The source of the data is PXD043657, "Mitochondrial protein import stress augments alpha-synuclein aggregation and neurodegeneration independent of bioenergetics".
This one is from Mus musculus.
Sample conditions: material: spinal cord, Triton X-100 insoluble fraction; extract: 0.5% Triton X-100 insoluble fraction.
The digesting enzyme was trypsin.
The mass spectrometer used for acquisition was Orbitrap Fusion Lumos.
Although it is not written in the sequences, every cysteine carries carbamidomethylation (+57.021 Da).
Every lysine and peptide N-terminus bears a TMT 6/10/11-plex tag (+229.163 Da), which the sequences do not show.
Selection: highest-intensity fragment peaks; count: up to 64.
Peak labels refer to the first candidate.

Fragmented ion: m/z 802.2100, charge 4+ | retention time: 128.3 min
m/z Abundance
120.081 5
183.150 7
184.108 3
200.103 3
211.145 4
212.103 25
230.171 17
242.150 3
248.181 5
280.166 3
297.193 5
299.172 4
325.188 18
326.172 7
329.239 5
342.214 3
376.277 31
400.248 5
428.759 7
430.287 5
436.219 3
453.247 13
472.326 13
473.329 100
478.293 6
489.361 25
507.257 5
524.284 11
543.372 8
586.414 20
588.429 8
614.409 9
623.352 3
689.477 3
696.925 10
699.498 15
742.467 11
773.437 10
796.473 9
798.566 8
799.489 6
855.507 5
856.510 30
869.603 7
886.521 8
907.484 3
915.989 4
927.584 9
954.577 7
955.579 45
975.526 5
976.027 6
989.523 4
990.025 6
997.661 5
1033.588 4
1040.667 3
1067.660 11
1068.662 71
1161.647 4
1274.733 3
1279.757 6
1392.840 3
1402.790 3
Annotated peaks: 376.277 y1 | 489.361 y2 | 588.429 y3 | 689.477 y4 | 329.239 b1 | 430.287 b2 | 773.437 b5 | 886.521 b6 | 1033.588 b7 | 1161.647 b8 | 1274.733 b9 | 1402.790 b10 | 915.989 b14++ | 989.523 b15++ | 907.484 b14-NH3++ | 120.081 Imm-F | 230.171 tag ion | 990.025 b15++ isotope
Candidates, best first:
1) VTNTQIFQLQFHSGFIPLDTTVLK (very strong)
Precursor mass error: +4.9 ppm
Share of listed intensity explained: 21%
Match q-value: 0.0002
Order not shown by the fragments: N3-Q5, F11-G14, I16-T20